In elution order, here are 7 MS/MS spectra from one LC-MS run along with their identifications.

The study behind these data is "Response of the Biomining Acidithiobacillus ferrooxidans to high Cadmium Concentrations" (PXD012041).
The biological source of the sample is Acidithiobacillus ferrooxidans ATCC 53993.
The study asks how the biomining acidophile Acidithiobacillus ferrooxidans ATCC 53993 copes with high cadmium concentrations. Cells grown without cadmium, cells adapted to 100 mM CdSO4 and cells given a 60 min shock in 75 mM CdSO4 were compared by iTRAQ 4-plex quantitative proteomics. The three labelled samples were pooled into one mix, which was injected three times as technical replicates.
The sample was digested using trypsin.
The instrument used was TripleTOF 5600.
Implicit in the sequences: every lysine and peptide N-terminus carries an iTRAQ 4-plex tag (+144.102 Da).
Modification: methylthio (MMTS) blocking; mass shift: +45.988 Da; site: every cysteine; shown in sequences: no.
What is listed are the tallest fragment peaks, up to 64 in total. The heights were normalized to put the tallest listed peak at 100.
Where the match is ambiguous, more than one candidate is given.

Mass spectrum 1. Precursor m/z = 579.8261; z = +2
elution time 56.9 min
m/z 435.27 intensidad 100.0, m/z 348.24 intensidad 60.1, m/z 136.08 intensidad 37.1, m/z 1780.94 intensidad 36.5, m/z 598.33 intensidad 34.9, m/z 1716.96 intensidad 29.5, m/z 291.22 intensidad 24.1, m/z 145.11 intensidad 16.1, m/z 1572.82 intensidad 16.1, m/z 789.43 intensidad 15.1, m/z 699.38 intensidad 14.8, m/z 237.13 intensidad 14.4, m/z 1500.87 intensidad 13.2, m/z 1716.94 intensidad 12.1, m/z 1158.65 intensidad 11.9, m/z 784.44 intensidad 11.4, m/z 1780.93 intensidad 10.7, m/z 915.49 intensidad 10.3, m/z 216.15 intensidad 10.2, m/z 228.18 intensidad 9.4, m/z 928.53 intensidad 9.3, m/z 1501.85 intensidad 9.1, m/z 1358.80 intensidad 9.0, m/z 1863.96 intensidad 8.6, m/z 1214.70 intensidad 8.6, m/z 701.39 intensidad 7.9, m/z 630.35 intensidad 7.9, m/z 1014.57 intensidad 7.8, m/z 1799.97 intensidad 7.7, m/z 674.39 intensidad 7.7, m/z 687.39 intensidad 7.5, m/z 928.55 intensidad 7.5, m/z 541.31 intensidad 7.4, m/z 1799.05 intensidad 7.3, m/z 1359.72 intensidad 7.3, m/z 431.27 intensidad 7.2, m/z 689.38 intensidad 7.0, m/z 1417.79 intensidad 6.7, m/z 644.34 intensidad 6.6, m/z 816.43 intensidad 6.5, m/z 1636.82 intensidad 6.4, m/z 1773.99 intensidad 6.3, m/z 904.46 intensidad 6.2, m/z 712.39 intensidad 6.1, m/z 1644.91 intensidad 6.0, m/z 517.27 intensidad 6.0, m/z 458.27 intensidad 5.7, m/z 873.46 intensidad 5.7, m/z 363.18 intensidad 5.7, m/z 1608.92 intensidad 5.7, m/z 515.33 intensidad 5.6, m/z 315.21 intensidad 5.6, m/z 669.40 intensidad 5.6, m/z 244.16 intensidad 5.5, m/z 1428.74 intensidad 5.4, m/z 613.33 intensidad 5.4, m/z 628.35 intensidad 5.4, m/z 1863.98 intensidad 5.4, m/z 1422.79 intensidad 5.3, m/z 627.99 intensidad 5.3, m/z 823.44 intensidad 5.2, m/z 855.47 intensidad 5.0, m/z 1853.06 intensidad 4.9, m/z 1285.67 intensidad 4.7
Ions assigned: b3 (458.27), y4 (515.33), b5 (644.34), y6 (701.39), y7 (816.43), y8 (915.49), parent (1158.65)
Possible sequences:
1. VVDGEIQVR | very likely, 90%
Precursor mass error: -12.9 ppm

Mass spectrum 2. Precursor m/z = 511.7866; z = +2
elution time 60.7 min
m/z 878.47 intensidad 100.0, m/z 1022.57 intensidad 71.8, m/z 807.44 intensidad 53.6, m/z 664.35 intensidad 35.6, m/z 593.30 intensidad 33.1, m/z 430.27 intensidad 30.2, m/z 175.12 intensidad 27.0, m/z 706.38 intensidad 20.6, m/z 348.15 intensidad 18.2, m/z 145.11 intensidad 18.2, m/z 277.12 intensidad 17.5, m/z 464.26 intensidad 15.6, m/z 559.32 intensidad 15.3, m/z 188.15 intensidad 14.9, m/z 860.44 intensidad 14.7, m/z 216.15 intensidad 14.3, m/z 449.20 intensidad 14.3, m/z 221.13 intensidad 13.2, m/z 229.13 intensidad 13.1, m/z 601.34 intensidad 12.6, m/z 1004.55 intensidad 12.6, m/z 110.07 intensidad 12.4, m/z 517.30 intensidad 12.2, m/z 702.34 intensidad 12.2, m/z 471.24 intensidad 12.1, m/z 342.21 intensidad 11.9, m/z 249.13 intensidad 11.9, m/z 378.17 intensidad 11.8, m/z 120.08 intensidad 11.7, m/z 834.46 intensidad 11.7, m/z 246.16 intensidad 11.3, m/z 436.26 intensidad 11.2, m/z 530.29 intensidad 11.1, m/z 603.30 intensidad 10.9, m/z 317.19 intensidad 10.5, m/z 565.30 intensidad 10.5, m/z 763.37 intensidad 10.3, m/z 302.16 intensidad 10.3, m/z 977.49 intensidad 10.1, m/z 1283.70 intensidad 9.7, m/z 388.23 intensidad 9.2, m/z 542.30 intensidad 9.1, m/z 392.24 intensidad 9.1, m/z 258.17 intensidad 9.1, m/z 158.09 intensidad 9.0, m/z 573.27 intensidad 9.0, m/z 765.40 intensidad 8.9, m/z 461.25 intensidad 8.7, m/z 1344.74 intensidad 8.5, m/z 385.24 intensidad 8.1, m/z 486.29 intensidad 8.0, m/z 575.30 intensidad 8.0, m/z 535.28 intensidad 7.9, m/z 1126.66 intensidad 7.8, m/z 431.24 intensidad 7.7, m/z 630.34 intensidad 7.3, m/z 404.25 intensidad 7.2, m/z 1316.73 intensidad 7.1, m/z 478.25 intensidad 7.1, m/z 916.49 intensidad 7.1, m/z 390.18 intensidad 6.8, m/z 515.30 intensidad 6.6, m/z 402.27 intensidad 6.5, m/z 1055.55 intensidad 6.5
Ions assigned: imm(F) (120.08), cleaved tag (145.11), y1-NH3 (158.09), y1 (175.12), a1 (188.15), b1 (216.15), y2-NH3 (229.13), y2 (246.16), b2 (317.19), y3-NH3 (342.21), y4 (430.27), a3 (436.26), b3 (464.26), y5-NH3 (542.30), y5 (559.32), b4-H2O (575.30), b4 (593.30), b5 (664.35), y6 (706.38), y7 (807.44)
Possible sequences:
1. ATFEALAR | near certain, 99%
Precursor mass error: -9.0 ppm

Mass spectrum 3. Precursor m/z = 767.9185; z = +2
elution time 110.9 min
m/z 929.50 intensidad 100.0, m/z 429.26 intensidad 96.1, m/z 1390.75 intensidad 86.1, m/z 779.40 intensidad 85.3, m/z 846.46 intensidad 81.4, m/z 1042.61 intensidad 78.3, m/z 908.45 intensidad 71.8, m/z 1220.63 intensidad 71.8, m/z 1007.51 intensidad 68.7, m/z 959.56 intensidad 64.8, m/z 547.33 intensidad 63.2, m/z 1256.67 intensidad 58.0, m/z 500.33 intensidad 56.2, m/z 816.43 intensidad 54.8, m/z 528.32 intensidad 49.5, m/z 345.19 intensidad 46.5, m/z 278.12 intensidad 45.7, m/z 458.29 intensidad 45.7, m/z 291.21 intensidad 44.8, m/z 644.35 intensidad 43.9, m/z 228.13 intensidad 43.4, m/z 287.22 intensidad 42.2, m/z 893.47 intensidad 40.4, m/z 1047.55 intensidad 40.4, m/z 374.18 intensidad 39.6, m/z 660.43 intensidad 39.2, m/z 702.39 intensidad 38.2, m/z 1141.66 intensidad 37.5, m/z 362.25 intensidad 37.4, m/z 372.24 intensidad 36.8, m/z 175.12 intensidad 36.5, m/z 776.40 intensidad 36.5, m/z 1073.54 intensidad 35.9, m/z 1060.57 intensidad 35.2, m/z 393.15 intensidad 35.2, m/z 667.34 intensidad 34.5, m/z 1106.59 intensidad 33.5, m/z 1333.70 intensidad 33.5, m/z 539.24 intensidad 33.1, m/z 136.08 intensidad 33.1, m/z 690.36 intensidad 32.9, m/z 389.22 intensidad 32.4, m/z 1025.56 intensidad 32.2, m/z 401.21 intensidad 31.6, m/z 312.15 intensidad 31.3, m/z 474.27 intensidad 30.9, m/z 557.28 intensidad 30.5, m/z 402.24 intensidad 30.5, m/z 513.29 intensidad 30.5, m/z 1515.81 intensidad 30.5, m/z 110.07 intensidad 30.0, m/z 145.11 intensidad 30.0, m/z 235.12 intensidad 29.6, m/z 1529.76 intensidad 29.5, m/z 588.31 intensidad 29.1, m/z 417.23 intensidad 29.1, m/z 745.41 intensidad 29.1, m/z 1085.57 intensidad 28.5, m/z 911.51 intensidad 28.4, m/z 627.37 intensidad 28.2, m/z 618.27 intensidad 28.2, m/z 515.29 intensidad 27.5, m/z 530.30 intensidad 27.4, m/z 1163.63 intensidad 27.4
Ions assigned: imm(Y) (136.08), cleaved tag (145.11), y1 (175.12), LGG internal (228.13), a2 (287.22), b4 (429.26), y4 (474.27), b5 (528.32), y6-H2O (690.36), y7 (779.40), y8 (908.45), y9 (1007.51), y10 (1106.59), y12 (1220.63), y13 (1333.70)
Possible sequences:
1. GLGGVVEAYAEVAR | near certain, 99%
Precursor mass error: -3.2 ppm

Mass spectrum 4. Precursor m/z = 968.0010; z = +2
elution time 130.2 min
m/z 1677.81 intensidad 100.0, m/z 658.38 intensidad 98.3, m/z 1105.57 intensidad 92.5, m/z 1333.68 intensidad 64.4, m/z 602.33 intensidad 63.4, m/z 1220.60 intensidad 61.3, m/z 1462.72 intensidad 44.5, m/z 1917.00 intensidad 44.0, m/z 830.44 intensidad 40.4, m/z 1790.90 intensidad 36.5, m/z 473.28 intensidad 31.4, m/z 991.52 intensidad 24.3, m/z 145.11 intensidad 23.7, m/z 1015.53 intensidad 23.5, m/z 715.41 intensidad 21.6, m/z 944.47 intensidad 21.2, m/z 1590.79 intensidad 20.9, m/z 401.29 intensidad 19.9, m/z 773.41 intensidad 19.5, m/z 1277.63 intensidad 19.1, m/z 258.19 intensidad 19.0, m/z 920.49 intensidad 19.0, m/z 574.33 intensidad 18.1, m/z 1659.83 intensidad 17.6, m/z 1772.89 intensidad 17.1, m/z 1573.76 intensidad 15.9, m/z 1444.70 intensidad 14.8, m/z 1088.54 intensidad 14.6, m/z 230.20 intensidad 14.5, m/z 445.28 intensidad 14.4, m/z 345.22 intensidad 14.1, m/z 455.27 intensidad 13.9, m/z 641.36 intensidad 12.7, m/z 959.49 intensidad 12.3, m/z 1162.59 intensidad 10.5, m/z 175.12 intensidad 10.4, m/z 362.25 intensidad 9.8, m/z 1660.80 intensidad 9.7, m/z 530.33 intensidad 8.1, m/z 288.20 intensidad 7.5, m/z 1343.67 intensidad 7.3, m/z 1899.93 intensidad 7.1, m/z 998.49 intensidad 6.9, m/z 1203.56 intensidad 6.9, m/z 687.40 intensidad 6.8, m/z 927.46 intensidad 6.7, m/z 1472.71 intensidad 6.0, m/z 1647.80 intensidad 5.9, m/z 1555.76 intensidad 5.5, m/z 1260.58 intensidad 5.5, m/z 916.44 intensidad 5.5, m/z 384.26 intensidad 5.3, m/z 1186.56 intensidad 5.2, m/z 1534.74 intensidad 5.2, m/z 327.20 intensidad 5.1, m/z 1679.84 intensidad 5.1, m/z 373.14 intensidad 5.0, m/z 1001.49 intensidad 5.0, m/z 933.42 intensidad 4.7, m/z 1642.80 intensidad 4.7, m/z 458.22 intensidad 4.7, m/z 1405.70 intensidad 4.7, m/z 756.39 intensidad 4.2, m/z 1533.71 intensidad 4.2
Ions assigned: y1 (175.12), a1 (230.20), b1 (258.19), y2 (288.20), b2 (345.22), y3-NH3 (384.26), y3 (401.29), a3 (445.28), b3-H2O (455.27), b3 (473.28), y4 (530.33), a4 (574.33), b4 (602.33), y5-NH3 (641.36), y5 (658.38), b5 (715.41), y6-NH3 (756.39), y6 (773.41), b6 (830.44), y7 (920.49), b7-NH3 (927.46), b7 (944.47), parent-NH3 2+ (959.49), y8 (991.52), b8-NH3 (998.49), b8 (1015.53), y9-NH3 (1088.54), y9 (1105.57), b9 (1162.59), y10-NH3 (1203.56), y10 (1220.60), b10-NH3 (1260.58), b10 (1277.63), y11 (1333.68), b11 (1405.70), y12-H2O (1444.70), y12 (1462.72), b12 (1534.74), y13-NH3 (1573.76), y13 (1590.79), b13 (1647.80), y14-H2O (1659.83), y14-NH3 (1660.80), y14 (1677.81)
Possible sequences:
1. LSQELDNAFDQELIR | near certain, 99%
Precursor mass error: +0.4 ppm

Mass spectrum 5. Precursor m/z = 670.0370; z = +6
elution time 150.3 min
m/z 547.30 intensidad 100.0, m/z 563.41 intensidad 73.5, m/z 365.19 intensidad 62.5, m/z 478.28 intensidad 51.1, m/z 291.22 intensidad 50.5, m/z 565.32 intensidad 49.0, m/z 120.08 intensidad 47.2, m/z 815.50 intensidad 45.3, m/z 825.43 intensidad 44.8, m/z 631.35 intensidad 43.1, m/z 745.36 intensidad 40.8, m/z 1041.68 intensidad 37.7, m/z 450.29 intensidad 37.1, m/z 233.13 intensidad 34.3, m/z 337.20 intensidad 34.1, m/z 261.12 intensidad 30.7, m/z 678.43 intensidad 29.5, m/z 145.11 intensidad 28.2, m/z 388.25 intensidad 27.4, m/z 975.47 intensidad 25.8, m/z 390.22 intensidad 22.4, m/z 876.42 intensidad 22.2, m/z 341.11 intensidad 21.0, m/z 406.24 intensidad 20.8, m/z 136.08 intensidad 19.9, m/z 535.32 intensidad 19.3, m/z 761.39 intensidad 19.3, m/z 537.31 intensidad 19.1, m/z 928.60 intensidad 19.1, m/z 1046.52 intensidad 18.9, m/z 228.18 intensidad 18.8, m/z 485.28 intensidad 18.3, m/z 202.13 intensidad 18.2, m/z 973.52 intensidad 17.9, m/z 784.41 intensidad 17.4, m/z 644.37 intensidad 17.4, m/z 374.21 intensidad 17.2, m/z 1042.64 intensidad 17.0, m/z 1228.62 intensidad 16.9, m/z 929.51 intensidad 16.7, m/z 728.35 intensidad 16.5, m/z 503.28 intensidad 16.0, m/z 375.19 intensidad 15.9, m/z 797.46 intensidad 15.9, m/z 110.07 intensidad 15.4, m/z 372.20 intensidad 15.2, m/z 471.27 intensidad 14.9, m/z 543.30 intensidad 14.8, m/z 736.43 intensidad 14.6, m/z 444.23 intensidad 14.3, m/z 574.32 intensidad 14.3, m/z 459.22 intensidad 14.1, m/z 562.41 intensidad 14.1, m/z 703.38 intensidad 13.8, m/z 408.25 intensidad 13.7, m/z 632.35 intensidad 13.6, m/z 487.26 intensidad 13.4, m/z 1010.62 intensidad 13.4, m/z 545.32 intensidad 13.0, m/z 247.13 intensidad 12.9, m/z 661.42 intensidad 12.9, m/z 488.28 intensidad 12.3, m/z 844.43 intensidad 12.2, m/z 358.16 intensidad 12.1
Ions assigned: imm(H) (110.07), imm(F) (120.08), imm(Y) (136.08), cleaved tag (145.11), b1 (202.13), PY internal (261.12), y1 (291.22), a2 (337.20), b2 (365.19), PYI internal (374.21), y4 2+ (408.25), a3 (450.29), b3 (478.28), b4-H2O (547.30), y2 (563.41), b4 (565.32), y3-NH3 (661.42), y3 (678.43), y4 (815.50), b6 (825.43), y6 (1041.68)
Possible sequences:
1. GYLSPYFVNNQDKMVAELENPYILLHDKK | very likely, 90%
Precursor mass error: +9.2 ppm

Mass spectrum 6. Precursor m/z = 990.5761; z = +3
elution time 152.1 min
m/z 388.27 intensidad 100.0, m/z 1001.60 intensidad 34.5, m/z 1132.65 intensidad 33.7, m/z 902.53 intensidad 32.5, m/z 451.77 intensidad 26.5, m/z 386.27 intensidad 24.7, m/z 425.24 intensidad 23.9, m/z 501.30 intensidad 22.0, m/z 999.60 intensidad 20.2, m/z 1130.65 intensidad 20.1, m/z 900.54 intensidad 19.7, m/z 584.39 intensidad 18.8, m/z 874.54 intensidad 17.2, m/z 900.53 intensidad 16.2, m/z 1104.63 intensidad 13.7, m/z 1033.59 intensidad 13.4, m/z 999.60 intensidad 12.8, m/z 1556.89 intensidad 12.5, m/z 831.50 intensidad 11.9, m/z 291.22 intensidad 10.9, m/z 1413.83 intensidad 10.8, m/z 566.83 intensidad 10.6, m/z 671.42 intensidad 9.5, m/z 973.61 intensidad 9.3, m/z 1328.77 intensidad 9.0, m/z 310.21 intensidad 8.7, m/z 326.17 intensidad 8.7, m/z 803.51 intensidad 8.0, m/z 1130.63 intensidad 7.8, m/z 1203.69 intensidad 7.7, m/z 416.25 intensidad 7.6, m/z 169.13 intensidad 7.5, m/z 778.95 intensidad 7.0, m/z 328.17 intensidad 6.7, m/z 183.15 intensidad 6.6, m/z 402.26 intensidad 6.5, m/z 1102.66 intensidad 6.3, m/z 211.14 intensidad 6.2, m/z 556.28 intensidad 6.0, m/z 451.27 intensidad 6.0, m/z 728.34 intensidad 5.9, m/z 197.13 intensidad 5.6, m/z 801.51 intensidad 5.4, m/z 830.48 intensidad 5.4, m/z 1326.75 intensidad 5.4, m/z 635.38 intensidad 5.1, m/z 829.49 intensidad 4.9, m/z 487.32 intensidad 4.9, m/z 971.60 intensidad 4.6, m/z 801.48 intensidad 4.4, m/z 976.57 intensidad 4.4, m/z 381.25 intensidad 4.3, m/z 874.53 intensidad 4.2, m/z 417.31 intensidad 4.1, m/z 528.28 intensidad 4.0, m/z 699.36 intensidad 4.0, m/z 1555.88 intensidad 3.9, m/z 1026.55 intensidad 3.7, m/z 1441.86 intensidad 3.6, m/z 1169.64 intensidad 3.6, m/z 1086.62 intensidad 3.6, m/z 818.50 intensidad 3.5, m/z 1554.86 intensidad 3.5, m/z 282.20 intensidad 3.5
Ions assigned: PV-CO internal (169.13), PI-CO internal (183.15), PV internal (197.13), PI internal (211.14), y1 (291.22), VMP internal (328.17), y2 (388.27), b5 2+ (416.25), b1 (417.31), PVID internal (425.24), b6 2+ (451.77), b7 2+ (501.30), b8 2+ (566.83), y4 (584.39), y5 (671.42), b12 2+ (778.95), y6-NH3 (801.48), a5 (803.51), y6 (818.50), b5 (831.50), b6 (902.53), y8 (976.57), b7 (1001.60), y9 (1033.59), y10-H2O (1086.62), y10 (1104.63), b8 (1132.65), y11 (1203.69), b10 (1328.77), y13 (1413.83), b11 (1441.86), b12 (1556.89)
Possible sequences:
1. KGPPYAVMPVIDPIVAGTGFSPVPK | near certain, 99%
Precursor mass error: +8.1 ppm

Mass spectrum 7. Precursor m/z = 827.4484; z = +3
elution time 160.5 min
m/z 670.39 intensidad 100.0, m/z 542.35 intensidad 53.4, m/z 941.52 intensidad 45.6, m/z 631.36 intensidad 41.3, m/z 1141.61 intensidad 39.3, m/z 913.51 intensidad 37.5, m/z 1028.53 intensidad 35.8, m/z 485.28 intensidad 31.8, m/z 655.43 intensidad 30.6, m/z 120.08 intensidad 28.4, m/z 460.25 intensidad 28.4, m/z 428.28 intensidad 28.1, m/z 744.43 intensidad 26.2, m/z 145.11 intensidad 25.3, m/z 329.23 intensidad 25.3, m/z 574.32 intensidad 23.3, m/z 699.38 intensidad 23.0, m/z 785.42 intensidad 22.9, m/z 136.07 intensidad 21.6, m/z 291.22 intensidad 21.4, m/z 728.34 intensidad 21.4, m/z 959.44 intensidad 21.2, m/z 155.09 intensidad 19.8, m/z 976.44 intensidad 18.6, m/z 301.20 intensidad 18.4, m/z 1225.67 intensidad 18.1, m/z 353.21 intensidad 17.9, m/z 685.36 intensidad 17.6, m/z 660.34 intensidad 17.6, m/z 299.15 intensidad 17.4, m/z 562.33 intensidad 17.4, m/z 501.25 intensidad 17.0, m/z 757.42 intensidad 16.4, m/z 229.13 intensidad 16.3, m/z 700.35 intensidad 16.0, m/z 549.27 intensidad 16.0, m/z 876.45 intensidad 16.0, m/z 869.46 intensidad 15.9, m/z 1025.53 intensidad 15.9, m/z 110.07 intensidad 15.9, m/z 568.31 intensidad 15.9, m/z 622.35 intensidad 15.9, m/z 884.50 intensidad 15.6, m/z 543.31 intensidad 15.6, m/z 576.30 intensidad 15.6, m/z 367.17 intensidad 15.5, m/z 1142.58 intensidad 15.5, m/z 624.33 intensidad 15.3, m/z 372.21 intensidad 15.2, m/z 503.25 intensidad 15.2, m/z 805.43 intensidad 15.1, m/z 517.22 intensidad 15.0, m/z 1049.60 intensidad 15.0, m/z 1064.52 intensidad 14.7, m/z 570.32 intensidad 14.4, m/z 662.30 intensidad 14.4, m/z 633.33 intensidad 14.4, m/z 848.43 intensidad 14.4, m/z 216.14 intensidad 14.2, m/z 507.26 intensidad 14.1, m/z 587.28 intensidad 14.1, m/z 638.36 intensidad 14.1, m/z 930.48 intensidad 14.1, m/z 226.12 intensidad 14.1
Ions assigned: b1 (216.14), b2 (329.23), y4 (460.25), b5 (542.35), b6 (655.43), y6 (670.39), y7 (785.42), b9 (884.50), b10 (941.52), y10 (1141.61)
Possible sequences:
1. ALVGGIGDGGIDGIIDQDPLGLDR | very likely, 90%
Precursor mass error: +7.8 ppm